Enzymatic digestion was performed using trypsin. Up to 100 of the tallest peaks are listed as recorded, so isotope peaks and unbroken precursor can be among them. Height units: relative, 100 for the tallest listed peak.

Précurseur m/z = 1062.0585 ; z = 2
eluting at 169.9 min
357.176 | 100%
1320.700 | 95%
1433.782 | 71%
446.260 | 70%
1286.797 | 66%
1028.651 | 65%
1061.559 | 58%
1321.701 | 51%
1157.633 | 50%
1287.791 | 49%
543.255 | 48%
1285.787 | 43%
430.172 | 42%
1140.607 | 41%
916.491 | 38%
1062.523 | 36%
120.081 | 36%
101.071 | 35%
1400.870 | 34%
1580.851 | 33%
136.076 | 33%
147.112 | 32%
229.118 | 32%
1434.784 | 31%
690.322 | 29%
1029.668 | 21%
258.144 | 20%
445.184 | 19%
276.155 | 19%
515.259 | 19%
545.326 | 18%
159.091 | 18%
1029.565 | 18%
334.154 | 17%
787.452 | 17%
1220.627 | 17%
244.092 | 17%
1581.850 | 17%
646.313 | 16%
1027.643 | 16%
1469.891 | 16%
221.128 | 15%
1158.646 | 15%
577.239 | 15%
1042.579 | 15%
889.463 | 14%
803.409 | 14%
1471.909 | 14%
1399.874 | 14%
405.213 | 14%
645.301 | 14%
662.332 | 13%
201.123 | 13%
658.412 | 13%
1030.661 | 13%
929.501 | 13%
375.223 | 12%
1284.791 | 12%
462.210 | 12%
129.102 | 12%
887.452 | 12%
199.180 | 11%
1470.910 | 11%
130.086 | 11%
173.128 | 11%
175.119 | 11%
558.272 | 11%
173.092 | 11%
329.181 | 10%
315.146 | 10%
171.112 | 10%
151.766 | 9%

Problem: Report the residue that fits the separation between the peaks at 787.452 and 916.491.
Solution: Gap of 129.039 observed, consistent with residue mass 129.043 for glutamate (E).

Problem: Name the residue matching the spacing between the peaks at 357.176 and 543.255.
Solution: The interval measures 186.079 and matches tryptophan (W), residue mass 186.079.

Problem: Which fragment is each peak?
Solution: 101.07 [Q immonium], 120.08 [F immonium], 129.10 [y(1)-H2O], 130.09 [y(1)-NH3], 136.08 [Y immonium], 147.11 [y(1)], 159.09 [W immonium], 171.11 [internal VA], 201.12 [a(2)], 229.12 [b(2)], 244.09 [internal DQ], 258.14 [y(2)-H2O], 276.16 [y(2)], 315.15 [internal QW], 329.18 [a(3)], 334.15 [internal WF], 357.18 [b(3)], 375.22 [y(3)], 405.21 [internal LYQ], 430.17 [internal DQW], 446.26 [y(4)], 462.21 [internal QWF], 515.26 [a(4)], 543.26 [b(4)], 545.33 [y(5)], 577.24 [internal DQWF], 658.41 [y(6)], 662.33 [a(5)], 690.32 [b(5)], 787.45 [y(7)], 803.41 [b(6)], 916.49 [y(8)], 1140.61 [y(10)-NH3], 1157.63 [y(10)], 1158.65 [y(10) M+1], 1320.70 [y(11)], 1321.70 [y(11) M+1], 1433.78 [y(12)], 1434.78 [y(12) M+1], 1580.85 [y(13)], 1581.85 [y(13) M+1]

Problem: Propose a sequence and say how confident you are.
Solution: IDQWFLYQLEELVAVEK (very strong)

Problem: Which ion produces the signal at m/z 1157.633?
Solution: At m/z 1157.633 the ion is y(10), which denotes the last 10 residues (QLEELVAVEK), charge 1+.